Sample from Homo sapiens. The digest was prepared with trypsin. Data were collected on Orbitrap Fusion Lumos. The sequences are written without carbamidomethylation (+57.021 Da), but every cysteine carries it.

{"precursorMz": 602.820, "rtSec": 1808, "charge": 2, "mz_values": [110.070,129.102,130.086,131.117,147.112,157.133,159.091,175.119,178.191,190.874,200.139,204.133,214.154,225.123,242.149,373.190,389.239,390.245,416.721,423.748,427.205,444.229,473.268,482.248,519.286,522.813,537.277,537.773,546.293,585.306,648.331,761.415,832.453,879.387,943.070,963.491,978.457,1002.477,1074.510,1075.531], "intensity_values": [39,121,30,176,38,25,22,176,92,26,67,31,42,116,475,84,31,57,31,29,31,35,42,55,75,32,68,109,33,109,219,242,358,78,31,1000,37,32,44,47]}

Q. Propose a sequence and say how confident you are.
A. LQMAIEESKR
Est. probability: 0.99

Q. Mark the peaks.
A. y1 (175.119) | y3 (390.245) | y4 (519.286) | y5 (648.331) | y6 (761.415) | y7 (832.453) | y8 (963.491) | y8++ (482.248) | b2 (242.149) | b3 (373.190) | b4 (444.229) | y9-H2O++ (537.277) | b2-NH3 (225.123) | a2 (214.154)

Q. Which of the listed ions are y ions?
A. y1, y3, y4, y5, y6, y7 and y8.